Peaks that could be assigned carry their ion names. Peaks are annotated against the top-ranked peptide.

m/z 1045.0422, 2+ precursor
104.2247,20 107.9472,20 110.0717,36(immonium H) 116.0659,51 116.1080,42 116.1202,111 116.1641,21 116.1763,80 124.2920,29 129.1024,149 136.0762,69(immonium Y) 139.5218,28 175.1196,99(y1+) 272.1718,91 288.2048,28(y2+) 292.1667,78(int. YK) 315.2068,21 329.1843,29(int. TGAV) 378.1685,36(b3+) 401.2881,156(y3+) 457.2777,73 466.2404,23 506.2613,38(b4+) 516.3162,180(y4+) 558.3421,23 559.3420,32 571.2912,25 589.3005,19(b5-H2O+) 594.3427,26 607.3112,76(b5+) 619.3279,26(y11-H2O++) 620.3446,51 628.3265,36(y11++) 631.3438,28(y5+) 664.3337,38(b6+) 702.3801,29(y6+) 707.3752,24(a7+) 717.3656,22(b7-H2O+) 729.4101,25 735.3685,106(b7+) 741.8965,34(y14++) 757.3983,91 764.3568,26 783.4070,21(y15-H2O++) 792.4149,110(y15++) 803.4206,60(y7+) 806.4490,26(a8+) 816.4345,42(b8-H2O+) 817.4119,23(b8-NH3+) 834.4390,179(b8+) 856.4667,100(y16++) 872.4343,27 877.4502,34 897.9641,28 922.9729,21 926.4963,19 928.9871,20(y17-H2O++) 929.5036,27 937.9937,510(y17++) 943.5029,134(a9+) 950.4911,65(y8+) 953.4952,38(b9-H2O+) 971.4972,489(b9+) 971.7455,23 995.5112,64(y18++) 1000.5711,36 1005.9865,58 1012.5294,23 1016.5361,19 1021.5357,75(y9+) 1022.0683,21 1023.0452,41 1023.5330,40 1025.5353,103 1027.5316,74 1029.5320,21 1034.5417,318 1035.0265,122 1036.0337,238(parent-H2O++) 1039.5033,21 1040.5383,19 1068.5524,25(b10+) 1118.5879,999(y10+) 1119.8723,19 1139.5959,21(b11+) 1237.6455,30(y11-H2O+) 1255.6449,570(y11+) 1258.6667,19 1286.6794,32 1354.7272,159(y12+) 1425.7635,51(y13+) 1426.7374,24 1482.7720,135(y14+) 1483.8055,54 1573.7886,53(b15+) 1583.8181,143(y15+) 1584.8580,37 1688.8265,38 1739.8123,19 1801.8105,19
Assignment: VDYKTGAVHPAFTADDLIR
Estimated confidence: high
PTMs: none; Elemental formula: C94H145N25O29; Calculated monoisotopic mass: 2088.0640 Da; Mass error: +2.8 ppm; Bonds covered: 18 of 18; Source protein: Glutamyl-tRNA(Gln) amidotransferase subunit D (gatD, P61400); Location: 89-107

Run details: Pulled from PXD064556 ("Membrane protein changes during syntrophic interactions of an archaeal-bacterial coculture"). Species in the dataset: Nitratidesulfovibrio vulgaris str. Hildenborough and Methanococcus maripaludis S2. Recorded for this sample: treatment: monoculture; material: whole cells; medium: CCMA medium, anaerobic, 37 °C; time: stationary phase. Proteins were cut into peptides with trypsin. The instrument in this experiment was Orbitrap Exploris 480; ions were fragmented by HCD.